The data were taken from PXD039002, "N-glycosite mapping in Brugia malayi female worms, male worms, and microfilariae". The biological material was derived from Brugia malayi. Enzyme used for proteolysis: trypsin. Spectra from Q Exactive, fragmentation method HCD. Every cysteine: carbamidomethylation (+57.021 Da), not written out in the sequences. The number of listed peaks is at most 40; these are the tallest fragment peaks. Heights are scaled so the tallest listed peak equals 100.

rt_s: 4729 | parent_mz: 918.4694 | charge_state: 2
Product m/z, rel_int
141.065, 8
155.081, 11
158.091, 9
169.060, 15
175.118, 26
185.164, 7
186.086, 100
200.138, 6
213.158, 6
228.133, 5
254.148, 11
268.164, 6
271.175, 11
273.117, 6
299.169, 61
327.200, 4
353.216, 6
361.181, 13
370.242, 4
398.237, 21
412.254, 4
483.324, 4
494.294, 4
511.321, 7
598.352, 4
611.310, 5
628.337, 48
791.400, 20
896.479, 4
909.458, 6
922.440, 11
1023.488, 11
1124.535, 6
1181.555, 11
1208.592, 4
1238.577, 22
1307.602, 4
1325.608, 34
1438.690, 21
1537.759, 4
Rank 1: ANIVLSGGTTMYPGIADR
Estimated probability: 99%
Modified residues: none
Share of listed intensity explained: 95%
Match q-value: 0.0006
Species: Brugia malayi
Observed mass: 1834.924 Da
Peptide ends: one end was not made by the enzyme
Annotated peaks: 155.081 internal-PG, 158.091 a2, 169.060 b2-NH3, 175.118 y1, 185.164 internal-IV-CO, 186.086 b2, 200.138 internal-NI-CO, 213.158 internal-IV, 228.133 internal-NI, 268.164 internal-PGI, 271.175 a3, 273.117 y2-NH3, 299.169 b3, 327.200 internal-NIV, 361.181 y3, 370.242 a4, 398.237 b4, 483.324 a5, 494.294 b5-NH3, 511.321 b5, 598.352 b6, 611.310 y6-NH3, 628.337 y6, 791.400 y7, 896.479 b10-H2O, 909.458 precursor-H2O++, 922.440 y8, 1023.488 y9, 1124.535 y10, 1181.555 y11, 1208.592 b12, 1238.577 y12, 1307.602 y13-H2O, 1325.608 y13, 1438.690 y14, 1537.759 y15